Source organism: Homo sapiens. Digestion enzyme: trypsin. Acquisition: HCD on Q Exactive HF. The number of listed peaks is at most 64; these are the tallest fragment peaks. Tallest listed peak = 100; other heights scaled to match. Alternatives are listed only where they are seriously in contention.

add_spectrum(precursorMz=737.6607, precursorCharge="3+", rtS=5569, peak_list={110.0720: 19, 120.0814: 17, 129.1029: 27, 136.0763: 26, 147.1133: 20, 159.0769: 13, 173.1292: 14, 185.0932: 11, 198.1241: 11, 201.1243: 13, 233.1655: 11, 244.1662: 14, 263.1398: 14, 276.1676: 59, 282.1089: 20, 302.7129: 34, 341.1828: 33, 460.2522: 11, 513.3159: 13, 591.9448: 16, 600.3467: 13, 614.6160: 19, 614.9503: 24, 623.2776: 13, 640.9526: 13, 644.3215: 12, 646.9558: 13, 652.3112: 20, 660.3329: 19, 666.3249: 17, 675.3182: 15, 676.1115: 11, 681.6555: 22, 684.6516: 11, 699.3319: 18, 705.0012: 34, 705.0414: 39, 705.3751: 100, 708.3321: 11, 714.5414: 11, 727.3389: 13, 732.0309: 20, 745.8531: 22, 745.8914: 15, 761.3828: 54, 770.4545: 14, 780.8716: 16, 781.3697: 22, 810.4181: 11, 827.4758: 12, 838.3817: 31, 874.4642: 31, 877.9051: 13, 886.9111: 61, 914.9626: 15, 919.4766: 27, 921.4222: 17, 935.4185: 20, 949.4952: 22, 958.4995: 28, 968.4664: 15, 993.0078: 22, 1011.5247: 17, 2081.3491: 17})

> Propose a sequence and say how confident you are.
ASLS(ph)PDASDFEHITAETPSR, probability 99%

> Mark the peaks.
immonium H (110.0720); immonium F (120.0814); b_2 (159.0769); a_3 (244.1662); b_4-H3PO4 (341.1828); y_4 (460.2522); y_11^2 (644.3215); y_6 (660.3329); p-H3PO4^3 (705.0012); b_14-H3PO4^2 (727.3389); y_7 (761.3828); y_14^2 (780.8716); y_14^2 13C (781.3697); y_15^2 (838.3817); y_8 (874.4642); b_17-H3PO4^2 (877.9051); y_16^2 (886.9111); y_17-H3PO4^2 (921.4222); y_9 (1011.5247)

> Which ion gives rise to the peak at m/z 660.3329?
The peak at m/z 660.3329 is y_6: the last 6 residues (AETPSR), charge 1+.

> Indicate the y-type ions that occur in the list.
y4, y6, y7, y8, y9, y11, y14, y15 and y16.